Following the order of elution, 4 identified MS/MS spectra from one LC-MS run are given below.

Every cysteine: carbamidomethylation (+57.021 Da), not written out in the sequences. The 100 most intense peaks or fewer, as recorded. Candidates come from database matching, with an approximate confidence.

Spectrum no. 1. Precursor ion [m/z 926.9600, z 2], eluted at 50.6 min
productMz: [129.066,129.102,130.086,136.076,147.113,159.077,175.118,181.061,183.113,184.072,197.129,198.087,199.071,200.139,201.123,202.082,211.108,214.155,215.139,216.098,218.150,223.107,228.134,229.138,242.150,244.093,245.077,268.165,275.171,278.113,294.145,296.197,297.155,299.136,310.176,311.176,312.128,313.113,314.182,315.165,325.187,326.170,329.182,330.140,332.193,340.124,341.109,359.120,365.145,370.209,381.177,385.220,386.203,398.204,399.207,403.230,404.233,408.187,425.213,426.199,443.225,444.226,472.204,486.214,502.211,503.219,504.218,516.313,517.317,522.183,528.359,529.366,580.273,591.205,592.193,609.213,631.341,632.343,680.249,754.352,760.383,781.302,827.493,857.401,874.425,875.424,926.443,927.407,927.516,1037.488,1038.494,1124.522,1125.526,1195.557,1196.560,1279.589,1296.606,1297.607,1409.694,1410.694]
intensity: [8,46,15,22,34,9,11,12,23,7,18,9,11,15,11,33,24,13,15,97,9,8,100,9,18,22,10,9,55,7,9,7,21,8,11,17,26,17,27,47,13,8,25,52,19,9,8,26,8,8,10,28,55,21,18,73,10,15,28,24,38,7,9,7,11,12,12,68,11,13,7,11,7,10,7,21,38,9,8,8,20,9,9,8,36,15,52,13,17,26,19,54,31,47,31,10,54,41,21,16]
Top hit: INSQLTASYNEDIQGAK selected as M+1
Match confidence: 99%
Elemental formula: C78H126N22O30; Intensity explained: 77%; Species: Treponema denticola
Peak identities: 228.13 b2, 216.10 internal SQ, 403.23 y4, 516.31 y5, 386.20 y4-NH3, 275.17 y3, 1124.52 y10, 1296.61 y12, 330.14 internal NSQ, 1195.56 y11, 315.17 b3, 129.10 y1-H2O, 1297.61 y12 M+1, 631.34 y6, 443.23 b4, 874.43 y8, 147.11 y1, 202.08 internal NS, 1196.56 y11 M+1, 1125.53 y10 M+1, 385.22 y4-H2O, 425.21 b4-H2O, 359.12 internal NED, 312.13 internal NSQ-H2O, 1037.49 y9, 329.18 internal SQL, 211.11 b2-NH3, 426.20 b4-NH3, 136.08 imm. Y, 244.09 internal NE, 297.16 b3-H2O, 1409.69 y13, 760.38 y7, 1038.49 y9 M+1, 242.15 internal QL, 197.13 internal LT-H2O, 1410.69 y13 M+1, 200.14 a2, 130.09 y1-NH3, 215.14 internal LT, 875.42 y8 M+1, 522.18 internal YNED, 214.16 internal QL-CO, 201.12 y2-NH3, 517.32 y5 M+1, 404.23 y4 M+1, 1279.59 y12-NH3, 245.08 internal ED, 229.14 b2 M+1, 632.34 y6 M+1, 218.15 y2, 198.09 internal SQ-H2O, 159.08 internal AS, 472.20 internal NEDI, 857.40 y8-NH3, 341.11 internal NED-H2O, 129.07 internal GA, 365.15 internal SYN, 370.21 internal IQGA, 184.07 internal NS-H2O, 444.23 b4 M+1, 278.11 internal YN

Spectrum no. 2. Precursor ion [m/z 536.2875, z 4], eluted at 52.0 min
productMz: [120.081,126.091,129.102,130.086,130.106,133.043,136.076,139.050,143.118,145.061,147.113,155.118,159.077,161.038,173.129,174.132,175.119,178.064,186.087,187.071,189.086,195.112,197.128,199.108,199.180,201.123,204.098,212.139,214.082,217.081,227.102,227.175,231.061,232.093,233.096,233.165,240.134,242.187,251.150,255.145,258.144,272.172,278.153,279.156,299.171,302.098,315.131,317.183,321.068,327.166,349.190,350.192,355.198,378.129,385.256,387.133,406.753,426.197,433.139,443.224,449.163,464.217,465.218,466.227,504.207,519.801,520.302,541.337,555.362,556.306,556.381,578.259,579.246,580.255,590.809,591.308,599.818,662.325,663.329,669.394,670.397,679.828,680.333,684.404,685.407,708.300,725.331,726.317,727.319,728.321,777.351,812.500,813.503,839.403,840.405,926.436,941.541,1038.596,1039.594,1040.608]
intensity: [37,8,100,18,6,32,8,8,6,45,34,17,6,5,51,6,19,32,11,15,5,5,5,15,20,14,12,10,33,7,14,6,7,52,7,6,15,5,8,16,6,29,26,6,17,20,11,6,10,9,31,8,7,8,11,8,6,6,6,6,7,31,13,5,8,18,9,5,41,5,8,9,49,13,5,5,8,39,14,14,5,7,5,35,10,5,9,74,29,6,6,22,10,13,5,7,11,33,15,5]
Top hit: LLKGEQICCPEKEGLLPR selected as M+2
Match confidence: 99%
Elemental formula: C92H158N26O28S2; Intensity explained: 27%; Species: Treponema denticola
Peak identities: 555.36 y5, 684.40 y6, 1038.60 y9, 133.04 imm. C(cam), 272.17 y2, 812.50 y7, 199.18 a2, 175.12 y1, 519.80 y9++, 255.15 y2-NH3, 1039.59 y9 M+1, 669.39 b6, 385.26 y3, 315.13 internal GEQ, 941.54 y8, 685.41 y6 M+1, 813.50 y7 M+1, 520.30 y9++ M+1, 387.13 internal CPE, 599.82 y10++, 355.20 internal PEK, 679.83 y11++, 443.22 internal KGEQ, 406.75 y7++, 227.18 b2, 591.31 y10-NH3++, 680.33 y11++ M+1, 541.34 b5, 670.40 b6 M+1, 590.81 y10-H2O++

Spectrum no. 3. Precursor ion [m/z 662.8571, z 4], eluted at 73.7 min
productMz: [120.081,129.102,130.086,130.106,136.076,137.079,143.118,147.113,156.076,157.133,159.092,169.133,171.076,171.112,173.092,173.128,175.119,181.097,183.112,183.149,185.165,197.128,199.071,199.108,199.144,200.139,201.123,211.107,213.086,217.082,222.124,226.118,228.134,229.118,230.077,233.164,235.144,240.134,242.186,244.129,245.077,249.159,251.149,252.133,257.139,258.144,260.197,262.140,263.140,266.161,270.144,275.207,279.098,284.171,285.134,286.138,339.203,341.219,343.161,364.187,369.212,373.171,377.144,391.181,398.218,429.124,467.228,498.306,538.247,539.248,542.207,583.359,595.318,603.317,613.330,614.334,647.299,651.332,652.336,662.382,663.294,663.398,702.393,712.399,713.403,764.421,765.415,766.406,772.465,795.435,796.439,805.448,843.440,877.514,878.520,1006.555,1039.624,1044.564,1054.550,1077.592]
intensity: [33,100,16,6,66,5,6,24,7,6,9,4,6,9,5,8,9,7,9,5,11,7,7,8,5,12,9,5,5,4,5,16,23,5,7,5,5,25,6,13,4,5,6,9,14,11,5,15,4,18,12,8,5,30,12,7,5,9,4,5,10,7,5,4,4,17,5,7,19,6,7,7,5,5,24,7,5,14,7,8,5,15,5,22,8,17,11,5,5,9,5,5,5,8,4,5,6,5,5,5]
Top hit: EKSLYVDKVPTAVYDNLVDTIHK selected as M+1
Match confidence: 90%
Elemental formula: C120H191N29O38; Intensity explained: 41%; Species: Treponema denticola
Peak identities: 129.10 y1-H2O, 136.08 imm. Y, 284.17 y2, 240.13 b2-H2O, 147.11 y1, 613.33 y5, 712.40 y6, 266.16 y2-H2O, 130.09 y1-NH3, 270.14 internal PTA, 369.21 internal VPTA, 252.13 internal PTA-H2O, 713.40 y6 M+1, 498.31 y4, 614.33 y5 M+1, 130.11 y1-H2O M+1, 173.09 b3++, 1044.56 b9-H2O, 364.19 internal SLY, 137.08 imm. Y M+1, 647.30 internal PTAVYD, 595.32 y5-H2O, 603.32 b5-H2O, 1054.55 y9, 343.16 internal DNL

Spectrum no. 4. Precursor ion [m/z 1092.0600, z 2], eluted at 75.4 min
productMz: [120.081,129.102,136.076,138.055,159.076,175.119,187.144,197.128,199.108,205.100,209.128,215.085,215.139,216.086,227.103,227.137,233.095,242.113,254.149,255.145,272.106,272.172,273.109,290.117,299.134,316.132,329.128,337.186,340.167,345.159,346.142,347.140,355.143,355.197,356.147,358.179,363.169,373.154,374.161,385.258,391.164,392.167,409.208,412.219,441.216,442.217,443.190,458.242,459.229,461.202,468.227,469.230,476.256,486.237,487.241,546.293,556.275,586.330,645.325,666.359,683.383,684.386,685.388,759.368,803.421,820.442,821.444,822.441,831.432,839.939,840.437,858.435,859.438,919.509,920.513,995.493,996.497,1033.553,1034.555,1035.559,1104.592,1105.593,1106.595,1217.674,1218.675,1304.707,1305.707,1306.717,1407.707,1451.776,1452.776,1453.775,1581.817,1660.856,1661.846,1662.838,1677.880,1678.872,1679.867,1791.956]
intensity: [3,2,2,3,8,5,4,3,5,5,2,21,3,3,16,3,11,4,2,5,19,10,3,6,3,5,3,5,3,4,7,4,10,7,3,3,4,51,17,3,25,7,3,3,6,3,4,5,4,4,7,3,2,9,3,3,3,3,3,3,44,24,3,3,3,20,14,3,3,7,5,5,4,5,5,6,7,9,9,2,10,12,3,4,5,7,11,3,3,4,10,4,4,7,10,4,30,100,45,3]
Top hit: GTMTIPEFSLANVHPSNLPR selected as M+2
Match confidence: 98%
Elemental formula: C96H153N27O29S; Intensity explained: 81%; Species: Treponema denticola
Peak identities: 1678.87 y15 M+1, 373.15 b4-H2O, 1679.87 y15 M+2, 683.38 y6, 1677.88 y15, 391.16 b4, 684.39 y6 M+1, 215.09 internal TM-H2O, 820.44 y7, 272.11 b3-H2O, 374.16 b4-H2O M+1, 227.10 internal PE, 821.44 y7 M+1, 1105.59 y10 M+1, 233.10 internal TM, 1305.71 y12 M+1, 1104.59 y10, 272.17 y2, 1661.85 y15-NH3 M+1, 1452.78 y13 M+1, 1034.56 y9 M+1, 486.24 b5-H2O, 1033.55 y9, 159.08 b2, 1304.71 y12, 1660.86 y15-NH3, 392.17 b4 M+1, 290.12 b3, 995.49 b19-NH3++, 919.51 y8, 1218.68 y11 M+1, 920.51 y8 M+1, 205.10 internal TM-CO, 199.11 internal PE-CO, 255.15 y2-NH3, 175.12 y1, 1217.67 y11, 187.14 internal TI-CO, 461.20 internal PEFS, 1662.84 y15-NH3 M+2, 1451.78 y13, 1453.78 y13 M+2, 363.17 a4, 685.39 y6 M+2, 273.11 b3-H2O M+1, 412.22 internal PSNL, 822.44 y7 M+2, 487.24 b5-H2O M+1, 1306.72 y12 M+2, 666.36 y6-NH3, 645.33 internal PEFSLA, 197.13 internal TI-H2O, 586.33 y5, 120.08 imm. F, 1106.60 y10 M+2, 385.26 y3, 299.13 internal PSN, 216.09 internal TM-H2O M+1, 803.42 y7-NH3, 215.14 internal TI, 1035.56 y9 M+2

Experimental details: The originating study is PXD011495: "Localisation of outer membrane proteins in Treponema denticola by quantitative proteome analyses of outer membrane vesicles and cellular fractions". Source species: Treponema denticola ATCC 35405. Sample conditions: strain: ATCC 35405. Digested with trypsin. Acquisition was done on Q Exactive.